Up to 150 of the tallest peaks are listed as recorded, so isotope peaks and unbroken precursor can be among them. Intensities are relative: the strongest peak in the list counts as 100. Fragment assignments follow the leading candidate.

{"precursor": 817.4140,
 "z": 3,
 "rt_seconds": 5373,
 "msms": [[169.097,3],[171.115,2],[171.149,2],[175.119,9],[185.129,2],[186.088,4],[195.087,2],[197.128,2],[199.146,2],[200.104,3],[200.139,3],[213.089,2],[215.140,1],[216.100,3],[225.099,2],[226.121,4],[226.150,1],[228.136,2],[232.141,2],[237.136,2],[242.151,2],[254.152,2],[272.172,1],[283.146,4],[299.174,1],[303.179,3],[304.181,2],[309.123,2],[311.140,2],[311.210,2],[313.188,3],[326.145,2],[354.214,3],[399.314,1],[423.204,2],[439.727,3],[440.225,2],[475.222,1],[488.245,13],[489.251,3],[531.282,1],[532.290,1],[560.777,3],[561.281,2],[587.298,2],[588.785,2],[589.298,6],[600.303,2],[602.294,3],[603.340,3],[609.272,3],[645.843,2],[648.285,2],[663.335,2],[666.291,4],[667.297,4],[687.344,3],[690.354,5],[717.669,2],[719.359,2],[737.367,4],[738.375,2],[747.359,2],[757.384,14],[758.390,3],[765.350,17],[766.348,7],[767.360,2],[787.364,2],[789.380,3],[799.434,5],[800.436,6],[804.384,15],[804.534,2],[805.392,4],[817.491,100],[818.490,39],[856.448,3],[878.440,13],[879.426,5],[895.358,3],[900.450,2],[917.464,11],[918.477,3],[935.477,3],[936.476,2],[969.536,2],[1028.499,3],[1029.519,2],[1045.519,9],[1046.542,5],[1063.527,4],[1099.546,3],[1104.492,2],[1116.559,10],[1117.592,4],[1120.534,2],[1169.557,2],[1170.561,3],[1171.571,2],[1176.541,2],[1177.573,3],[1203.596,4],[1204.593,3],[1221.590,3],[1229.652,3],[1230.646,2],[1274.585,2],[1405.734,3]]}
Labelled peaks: y1 +R at 175.12, y4 +PSE at 488.25, y5 +T at 589.30, y6 +T at 690.35, y7 +N at 804.38, y8 +L at 917.46, y9 +Q at 1045.52, y10 +A at 1116.56, y11 +L at 1229.65, b2 +HG at 195.09, b4 +LD at 423.20, b6 +AD at 609.27, b7 +G at 666.29, b8 +V at 765.35, b9 +I at 878.44, b9^2 at 439.73, b10 +G at 935.48, b11 +Q at 1063.53, b12 +G at 1120.53, b12^2 at 560.78, b13 +T at 1221.59, b15 +LA at 1405.73, y7-NH3 at 787.36, y8-NH3 at 900.45, y9-NH3 at 1028.50, y10-NH3 at 1099.55, b7-H2O at 648.29, b8-H2O at 747.36, b13-H2O at 1203.60, b13-H2O^2 at 602.29, int(GL) at 171.12, int(LA) at 185.13, int(GQ) at 186.09, int(TL-H2O) at 197.13, int(AQ) at 200.10, int(LN-CO) at 200.14, int(TL) at 215.14, int(NT) at 216.10, int(LN) at 228.14, int(QL) at 242.15, int(IGQ) at 299.17, int(LAQ) at 313.19, b9^2 isotope at 440.23, y4 isotope at 489.25, b12^2 isotope at 561.28, b8 isotope at 766.35, y7 isotope at 805.39, b10 isotope at 936.48, b13-H2O isotope at 1204.59, y11 isotope at 1230.65
Ranking: {"HGLDADGVIGQGTLAQLNTTPSER": "99%"}
Molecular formula: C102H168N32O38
Explained intensity: 42%
Backbone bonds with an ion: 18 of 23
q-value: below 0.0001
Protein: L,D-TPase catalytic domain-containing protein (Rmet_3815, Q1LGP1)
Species: Cupriavidus metallidurans
Residues whose order the peaks leave open: H1-G2, L3-D4, A5-D6, P21-E23

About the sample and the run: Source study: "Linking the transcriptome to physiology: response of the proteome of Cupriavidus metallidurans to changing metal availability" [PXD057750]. Organism of origin: Cupriavidus metallidurans CH34. The sample: medium: Tris-buffered mineral salt medium with sodium gluconate. The sample was digested using trypsin. Acquisition details: instrument Orbitrap Exploris 480, fragmentation HCD.